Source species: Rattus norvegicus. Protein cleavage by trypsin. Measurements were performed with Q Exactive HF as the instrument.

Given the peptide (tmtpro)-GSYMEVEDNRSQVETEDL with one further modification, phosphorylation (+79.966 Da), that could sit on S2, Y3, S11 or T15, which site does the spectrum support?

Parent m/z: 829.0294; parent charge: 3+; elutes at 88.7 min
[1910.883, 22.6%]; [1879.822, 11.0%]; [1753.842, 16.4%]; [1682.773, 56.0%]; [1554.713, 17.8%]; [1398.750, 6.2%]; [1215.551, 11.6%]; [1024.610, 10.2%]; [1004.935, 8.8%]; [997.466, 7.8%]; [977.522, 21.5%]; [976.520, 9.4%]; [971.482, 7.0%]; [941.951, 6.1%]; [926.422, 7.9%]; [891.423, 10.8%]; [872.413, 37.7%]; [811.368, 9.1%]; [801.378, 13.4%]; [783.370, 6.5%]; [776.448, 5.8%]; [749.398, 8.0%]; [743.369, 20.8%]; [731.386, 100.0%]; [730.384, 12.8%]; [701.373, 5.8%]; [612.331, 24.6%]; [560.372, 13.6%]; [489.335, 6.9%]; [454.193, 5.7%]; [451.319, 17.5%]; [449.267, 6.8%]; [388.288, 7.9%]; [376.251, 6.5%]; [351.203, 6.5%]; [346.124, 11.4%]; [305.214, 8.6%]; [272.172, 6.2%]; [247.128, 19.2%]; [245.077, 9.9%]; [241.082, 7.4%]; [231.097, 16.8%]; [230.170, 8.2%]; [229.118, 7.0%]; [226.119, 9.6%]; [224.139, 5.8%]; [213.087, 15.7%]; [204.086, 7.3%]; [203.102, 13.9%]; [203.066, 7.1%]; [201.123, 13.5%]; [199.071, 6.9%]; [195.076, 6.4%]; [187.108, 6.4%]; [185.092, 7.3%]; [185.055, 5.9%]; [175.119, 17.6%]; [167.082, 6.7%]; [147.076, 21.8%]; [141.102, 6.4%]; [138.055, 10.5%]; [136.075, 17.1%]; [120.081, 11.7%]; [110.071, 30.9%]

Checked against b(14)++ at 1004.935 and b(13) at 1879.822: S11 fits, no fit for T15. Evidence: b(3) at 612.331, b(4) at 743.369 and b(5) at 872.413. Fits S11. Does not fit Y3. ion(s): b(3) at 612.331, b(4) at 743.369 and b(5) at 872.413 | fits: S11 | does not fit: S2. S11 is the site: (tmtpro)-GSYMEVEDNRS(ph)QVETEDL.

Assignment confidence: 99%
Fragment annotation:
* 247.128 = y(2)
* 449.267 = b(2)
* 612.331 = b(3)
* 743.369 = b(4)
* 872.413 = b(5)
* 971.482 = b(6)
* 1215.551 = b(8)
* 1879.822 = b(13)
* 1004.935 = b(14)++
* 229.118 = y(2)-H2O
* 1554.713 = b(11)-H3PO4
* 1682.773 = b(12)-H3PO4
* 891.423 = b(13)-H3PO4++
* 1910.883 = b(14)-H3PO4
* 346.124 = int(TED)
* 136.075 = imm. Y
* 305.214 = whole tag